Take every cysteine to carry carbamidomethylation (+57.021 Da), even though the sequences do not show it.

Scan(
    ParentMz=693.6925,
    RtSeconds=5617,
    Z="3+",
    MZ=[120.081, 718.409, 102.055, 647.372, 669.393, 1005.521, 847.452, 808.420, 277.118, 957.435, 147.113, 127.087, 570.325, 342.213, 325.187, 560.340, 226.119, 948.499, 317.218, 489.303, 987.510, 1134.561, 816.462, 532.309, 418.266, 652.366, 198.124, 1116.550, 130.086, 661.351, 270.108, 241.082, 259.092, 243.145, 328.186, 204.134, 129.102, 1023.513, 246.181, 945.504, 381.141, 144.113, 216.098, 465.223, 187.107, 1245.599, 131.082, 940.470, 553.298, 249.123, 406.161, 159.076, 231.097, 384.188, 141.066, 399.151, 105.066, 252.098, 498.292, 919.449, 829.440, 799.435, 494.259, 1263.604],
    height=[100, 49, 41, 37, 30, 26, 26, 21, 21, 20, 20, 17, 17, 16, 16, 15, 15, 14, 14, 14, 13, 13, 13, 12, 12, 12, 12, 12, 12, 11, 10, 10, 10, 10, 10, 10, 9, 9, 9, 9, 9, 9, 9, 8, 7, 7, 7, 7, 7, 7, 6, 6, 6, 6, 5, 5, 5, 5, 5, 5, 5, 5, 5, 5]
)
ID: [+43.0058]-KAVLDVFEEGTEASAATAVK
ID confidence: 99%
Other candidates: nothing close
Theoretical neutral mass: 2078.0532 Da
Matched intensity: 78%
Precursor neutral mass: 2078.056 Da
Stretches of unproven order: K1-A2, L4-D5
Peak labels:
102.055,immonium E
120.081,immonium F
129.102,y1-H2O+
130.086,y1-NH3+
131.082,int(GT-CO)
141.066,int(GT-H2O)
144.113,a1+
147.113,y1+
159.076,int(GT)
226.119,b2-NH3+
231.097,int(TE)
241.082,int(EE-H2O)
243.145,b2+
246.181,y2+
249.123,int(FE-CO)
259.092,int(EE)
277.118,int(FE)
317.218,y3+
325.187,b3-NH3+
328.186,int(VLD)
342.213,b3+
406.161,int(FEE)
418.266,y4+
489.303,y5+
494.259,y11-H2O++
553.298,b5-NH3+
560.340,y6+
570.325,b5+
647.372,y7+
652.366,b6-NH3+
669.393,b6+
718.409,y8+
799.435,b7-NH3+
816.462,b7+
829.440,y9-H2O+
847.452,y9+
945.504,b8+
948.499,y10+
987.510,y11-H2O+
1005.521,y11+
1116.550,y12-H2O+
1134.561,y12+
1245.599,y13-H2O+
1263.604,y13+

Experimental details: Organism: Homo sapiens. Sample details: extract: depleted plasma, basic reversed-phase peptide fraction; fraction: 6. MS/MS fragmentation: HCD.